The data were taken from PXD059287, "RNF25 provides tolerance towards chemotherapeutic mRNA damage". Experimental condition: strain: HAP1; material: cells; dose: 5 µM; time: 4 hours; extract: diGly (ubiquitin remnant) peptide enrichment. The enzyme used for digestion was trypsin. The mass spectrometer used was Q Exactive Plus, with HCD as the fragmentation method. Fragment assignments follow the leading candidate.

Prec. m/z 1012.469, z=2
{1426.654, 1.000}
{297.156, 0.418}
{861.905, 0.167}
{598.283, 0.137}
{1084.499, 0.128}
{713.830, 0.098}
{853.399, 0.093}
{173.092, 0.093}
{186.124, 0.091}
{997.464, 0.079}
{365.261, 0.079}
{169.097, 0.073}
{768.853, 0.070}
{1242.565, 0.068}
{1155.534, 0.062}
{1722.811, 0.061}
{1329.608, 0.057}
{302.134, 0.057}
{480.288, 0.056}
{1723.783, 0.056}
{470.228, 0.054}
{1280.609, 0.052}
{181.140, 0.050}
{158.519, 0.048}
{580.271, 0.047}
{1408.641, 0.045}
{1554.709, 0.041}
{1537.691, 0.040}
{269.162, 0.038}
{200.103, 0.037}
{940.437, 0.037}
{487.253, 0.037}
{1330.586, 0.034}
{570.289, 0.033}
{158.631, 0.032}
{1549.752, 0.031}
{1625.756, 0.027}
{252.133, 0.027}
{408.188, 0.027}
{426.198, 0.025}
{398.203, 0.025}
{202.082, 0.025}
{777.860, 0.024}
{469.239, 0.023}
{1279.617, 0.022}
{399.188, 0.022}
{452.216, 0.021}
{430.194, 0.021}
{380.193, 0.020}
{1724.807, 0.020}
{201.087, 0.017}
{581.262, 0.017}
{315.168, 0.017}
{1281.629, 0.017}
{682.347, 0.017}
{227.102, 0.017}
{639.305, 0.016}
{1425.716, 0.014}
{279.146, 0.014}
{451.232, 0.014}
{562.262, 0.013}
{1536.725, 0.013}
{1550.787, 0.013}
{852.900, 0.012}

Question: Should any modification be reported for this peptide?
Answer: Yep: a heavy SILAC label on R21.

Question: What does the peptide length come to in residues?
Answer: 21 residues in total.

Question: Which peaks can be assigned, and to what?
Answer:
- 169.097: int PA
- 173.092: b2
- 181.140: y1
- 200.103: int AQ
- 201.087: int AE
- 202.082: int NS
- 227.102: int EP
- 297.156: int PAQ
- 302.134: b3
- 365.261: y3
- 399.188: b4
- 426.198: int EPAQ
- 430.194: int PSSAS
- 452.216: b5-H2O
- 470.228: b5
- 480.288: y4
- 570.289: a6
- 580.271: b6-H2O
- 581.262: b6-NH3
- 598.283: b6
- 682.347: y6
- 713.830: y15 2+
- 768.853: y16-H2O 2+
- 777.860: y16 2+
- 852.900: y18-H2O 2+
- 861.905: y18 2+
- 940.437: b10
- 997.464: y10
- 1084.499: b12
- 1155.534: y12
- 1242.565: y13
- 1329.608: y14
- 1408.641: y15-H2O
- 1426.654: y15
- 1537.691: y16-NH3
- 1554.709: y16
- 1625.756: y17
- 1722.811: y18

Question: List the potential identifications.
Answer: TAEPAQPSSASGSGNSDDAIR(+6.02) (99%)

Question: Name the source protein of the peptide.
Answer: Homeobox protein cut-like 1 (CUX1, P39880), residues 687 to 707.